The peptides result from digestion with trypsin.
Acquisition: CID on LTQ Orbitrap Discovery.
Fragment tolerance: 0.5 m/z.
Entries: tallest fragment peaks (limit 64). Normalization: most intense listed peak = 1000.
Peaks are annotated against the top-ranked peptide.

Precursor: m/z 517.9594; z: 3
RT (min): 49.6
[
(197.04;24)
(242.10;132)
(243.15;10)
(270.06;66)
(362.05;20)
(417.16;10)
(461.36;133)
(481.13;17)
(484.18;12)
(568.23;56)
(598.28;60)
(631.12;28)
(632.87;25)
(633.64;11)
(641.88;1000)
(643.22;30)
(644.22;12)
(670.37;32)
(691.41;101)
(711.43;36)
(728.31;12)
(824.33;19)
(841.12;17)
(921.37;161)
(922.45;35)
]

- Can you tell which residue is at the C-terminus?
  K, lysine.

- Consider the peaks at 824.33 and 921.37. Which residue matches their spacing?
  gap=97.04; residue=proline (P); residue mass=97.05

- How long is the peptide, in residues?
  It has 13 residues.

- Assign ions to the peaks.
  484.18 → y4
598.28 → y5 +N
711.43 → y6 +L
824.33 → y7 +L
921.37 → y8 +P
461.36 → y8^2
568.23 → y10^2 +DV
641.88 → y11^2 +F
691.41 → y12^2 +V
270.06 → b2 +(cam)-LV
417.16 → b3 +F
631.12 → b5 +DV
728.31 → b6 +P
632.87 → y11-H2O^2
242.10 → a2
922.45 → y8 M+1

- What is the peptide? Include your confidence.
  {"(cam)-LVFDVPLLNEHAK": "85%"}